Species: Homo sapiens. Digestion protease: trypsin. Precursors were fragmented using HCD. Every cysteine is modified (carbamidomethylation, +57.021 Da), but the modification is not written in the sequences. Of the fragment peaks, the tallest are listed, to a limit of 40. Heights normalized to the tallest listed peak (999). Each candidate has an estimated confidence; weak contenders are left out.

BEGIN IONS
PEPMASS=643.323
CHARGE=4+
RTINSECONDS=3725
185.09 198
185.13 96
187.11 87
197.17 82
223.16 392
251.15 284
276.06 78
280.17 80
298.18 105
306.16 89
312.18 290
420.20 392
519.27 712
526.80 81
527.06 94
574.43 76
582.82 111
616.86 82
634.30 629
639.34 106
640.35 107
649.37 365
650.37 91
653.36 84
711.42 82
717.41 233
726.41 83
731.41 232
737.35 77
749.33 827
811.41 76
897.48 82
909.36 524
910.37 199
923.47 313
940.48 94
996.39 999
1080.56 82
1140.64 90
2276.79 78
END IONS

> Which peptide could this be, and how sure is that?
* KLEMHFHKLPSLLSCDDVNMR	99%

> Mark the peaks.
185.09: internal-PS
276.06: internal-CD
280.17: internal-LPS-H2O
298.18: internal-LPS
306.16: y2
420.20: y3
519.27: y4
582.82: b9(2+)
634.30: y5
731.41: b12(2+)
749.33: y6
909.36: y7
996.39: y8